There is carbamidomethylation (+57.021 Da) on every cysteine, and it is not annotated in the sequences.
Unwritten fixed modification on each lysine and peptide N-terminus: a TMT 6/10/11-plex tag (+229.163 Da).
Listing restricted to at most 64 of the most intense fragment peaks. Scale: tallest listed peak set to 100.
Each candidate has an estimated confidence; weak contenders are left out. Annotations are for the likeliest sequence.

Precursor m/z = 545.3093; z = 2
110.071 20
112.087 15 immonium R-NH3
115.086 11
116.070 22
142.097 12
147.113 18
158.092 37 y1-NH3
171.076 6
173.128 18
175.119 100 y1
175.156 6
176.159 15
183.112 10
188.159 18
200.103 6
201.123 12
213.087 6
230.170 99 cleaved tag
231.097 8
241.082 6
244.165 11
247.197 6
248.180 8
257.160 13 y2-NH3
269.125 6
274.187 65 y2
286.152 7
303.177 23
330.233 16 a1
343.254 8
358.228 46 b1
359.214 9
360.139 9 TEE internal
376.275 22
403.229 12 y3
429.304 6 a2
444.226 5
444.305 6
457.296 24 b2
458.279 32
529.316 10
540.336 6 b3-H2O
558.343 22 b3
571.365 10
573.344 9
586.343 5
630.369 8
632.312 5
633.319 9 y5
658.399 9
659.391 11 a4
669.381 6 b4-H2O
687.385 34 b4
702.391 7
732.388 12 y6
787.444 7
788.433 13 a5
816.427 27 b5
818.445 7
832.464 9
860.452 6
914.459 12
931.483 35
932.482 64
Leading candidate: QVTEEVR, confident, 98%
PTMs: only the fixed ones; Theoretical neutral mass: 1088.6029 Da; Bond coverage: 6 of 6; Protein match: Nucleoprotein TPR (TPR, P12270); Position in protein: 981-987; Species: Homo sapiens

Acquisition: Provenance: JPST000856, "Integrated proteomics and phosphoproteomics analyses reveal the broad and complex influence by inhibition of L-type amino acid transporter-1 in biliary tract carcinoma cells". Sampled organism(s): Homo sapiens. Peptides were generated by digestion with trypsin. The experiment used Q Exactive as its mass spectrometer.